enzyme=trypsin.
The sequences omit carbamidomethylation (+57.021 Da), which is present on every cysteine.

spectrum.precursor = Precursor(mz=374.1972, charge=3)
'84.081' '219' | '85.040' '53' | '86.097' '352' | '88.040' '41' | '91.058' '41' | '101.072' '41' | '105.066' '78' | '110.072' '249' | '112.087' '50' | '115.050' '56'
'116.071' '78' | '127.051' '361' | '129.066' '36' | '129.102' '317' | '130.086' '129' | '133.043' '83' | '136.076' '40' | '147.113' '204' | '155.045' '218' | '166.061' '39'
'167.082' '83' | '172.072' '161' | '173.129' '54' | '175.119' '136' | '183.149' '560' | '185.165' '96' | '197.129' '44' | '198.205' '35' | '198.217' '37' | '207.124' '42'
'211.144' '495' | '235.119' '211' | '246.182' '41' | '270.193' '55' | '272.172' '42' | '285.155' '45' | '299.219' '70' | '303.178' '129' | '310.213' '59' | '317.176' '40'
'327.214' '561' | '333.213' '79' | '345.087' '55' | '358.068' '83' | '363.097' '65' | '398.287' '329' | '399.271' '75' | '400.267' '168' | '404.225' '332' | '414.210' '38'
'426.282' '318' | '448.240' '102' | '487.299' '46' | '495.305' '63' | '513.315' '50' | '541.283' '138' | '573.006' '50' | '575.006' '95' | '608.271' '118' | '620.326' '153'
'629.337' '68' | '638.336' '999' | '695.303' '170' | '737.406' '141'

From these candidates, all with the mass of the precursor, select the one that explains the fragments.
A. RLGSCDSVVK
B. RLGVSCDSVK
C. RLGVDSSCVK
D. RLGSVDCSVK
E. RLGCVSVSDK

(B)
The number of matched b and y ions is 5 for A, 10 for B, 6 for C, 7 for D and 4 for E.

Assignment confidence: 99%
Labelled peaks: 84.081 -> imm. K-NH3, 86.097 -> imm. L/I, 88.040 -> imm. D, 112.087 -> imm. R-NH3, 129.102 -> y1-H2O, 130.086 -> y1-NH3, 133.043 -> imm. C(cam), 147.113 -> y1, 246.182 -> y2, 270.193 -> b2, 299.219 -> a3, 327.214 -> b3, 333.213 -> y3, 345.087 -> int SCD-H2O, 363.097 -> int SCD, 398.287 -> a4, 426.282 -> b4, 448.240 -> y4, 495.305 -> b5-H2O, 513.315 -> b5, 608.271 -> y5, 695.303 -> y6